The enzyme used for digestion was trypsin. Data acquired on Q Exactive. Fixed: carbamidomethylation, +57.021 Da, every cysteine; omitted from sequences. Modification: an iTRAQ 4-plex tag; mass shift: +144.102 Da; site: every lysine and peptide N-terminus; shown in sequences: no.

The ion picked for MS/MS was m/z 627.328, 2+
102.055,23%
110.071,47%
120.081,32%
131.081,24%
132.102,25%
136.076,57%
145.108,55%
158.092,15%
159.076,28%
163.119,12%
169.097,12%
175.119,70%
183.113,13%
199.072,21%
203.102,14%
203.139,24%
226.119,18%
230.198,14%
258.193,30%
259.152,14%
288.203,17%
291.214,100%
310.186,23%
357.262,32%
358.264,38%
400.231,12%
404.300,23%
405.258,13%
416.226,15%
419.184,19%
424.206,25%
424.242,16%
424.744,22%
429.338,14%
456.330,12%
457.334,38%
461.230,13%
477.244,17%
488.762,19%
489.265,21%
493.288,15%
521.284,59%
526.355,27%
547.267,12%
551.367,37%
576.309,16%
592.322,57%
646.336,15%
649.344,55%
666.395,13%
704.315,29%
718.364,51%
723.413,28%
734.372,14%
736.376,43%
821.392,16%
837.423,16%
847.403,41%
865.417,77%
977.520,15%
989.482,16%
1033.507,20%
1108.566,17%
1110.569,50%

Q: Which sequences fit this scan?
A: FTQAGSEVSAL, very high

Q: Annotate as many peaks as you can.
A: 102.055 [imm. E], 120.081 [imm. F], 132.102 [y1], 145.108 [whole tag], 203.139 [y2], 493.288 [a3], 521.284 [b3], 592.322 [b4], 649.344 [b5], 718.364 [b6-H2O], 736.376 [b6], 837.423 [a7], 847.403 [b7-H2O], 865.417 [b7], 1033.507 [b9-H2O]

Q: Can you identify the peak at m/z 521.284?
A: Identity of m/z 521.284: b3 - the first 3 residues (FTQ), charge 1+.

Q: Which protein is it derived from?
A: ATP synthase F(1) complex catalytic subunit beta, mitochondrial (Atp5f1b, P56480), residues 311 to 321.